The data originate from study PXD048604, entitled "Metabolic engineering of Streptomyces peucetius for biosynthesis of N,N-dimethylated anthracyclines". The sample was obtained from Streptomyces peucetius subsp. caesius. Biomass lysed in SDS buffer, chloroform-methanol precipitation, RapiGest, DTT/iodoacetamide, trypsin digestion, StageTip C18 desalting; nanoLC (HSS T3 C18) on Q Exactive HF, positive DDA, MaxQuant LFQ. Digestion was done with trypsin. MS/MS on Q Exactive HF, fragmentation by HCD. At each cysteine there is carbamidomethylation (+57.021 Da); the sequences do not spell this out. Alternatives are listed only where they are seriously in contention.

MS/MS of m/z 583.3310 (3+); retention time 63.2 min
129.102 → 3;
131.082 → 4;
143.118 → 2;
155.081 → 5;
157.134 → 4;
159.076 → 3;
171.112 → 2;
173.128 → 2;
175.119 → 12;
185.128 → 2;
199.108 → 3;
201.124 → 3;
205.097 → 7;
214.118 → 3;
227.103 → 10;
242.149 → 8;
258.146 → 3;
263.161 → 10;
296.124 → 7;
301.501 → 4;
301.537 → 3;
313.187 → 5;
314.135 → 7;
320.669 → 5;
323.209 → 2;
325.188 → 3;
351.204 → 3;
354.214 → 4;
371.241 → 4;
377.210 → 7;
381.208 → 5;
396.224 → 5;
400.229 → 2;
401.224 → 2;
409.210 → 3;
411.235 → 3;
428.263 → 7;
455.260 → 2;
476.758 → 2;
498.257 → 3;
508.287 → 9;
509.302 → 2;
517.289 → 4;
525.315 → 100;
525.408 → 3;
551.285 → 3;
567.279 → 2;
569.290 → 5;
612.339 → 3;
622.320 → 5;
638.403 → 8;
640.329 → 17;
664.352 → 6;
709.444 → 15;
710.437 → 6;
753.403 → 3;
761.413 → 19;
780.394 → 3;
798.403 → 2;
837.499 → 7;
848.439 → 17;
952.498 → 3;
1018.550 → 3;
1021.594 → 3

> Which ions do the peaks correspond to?
y(1)	175.12
y(3)	371.24
y(4)	428.26
y(5)	525.32
y(5)++	263.16
y(6)	638.40
y(7)	709.44
y(8)	837.50
b(2)	159.08
b(9)	798.40
y(3)-NH3	354.21
y(4)-NH3	411.24
y(5)-NH3	508.29
b(6)-H2O	567.28
b(9)-H2O	780.39
a(2)	131.08
internal-PG	155.08
internal-IA-CO	157.13
internal-TP-CO	171.11
internal-SI-CO	173.13
internal-IA	185.13
internal-TP	199.11
internal-SI	201.12
internal-AAA	214.12
internal-PE	227.10
internal-LQ	242.15
internal-PES-H2O	296.12
internal-ALQ	313.19
internal-PES	314.14
internal-PGPV	351.20
internal-PESIA	498.26
internal-PESIAA	569.29

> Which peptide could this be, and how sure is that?
GTPESIAAALQALPGPVR - 99%
Probable co-eluting peptide: FGISPFGVWR (2+, m/z 583.31): b(2) 205.10, y(4) 517.29, y(6) 761.41, y(7) 848.44, y(9) 1018.55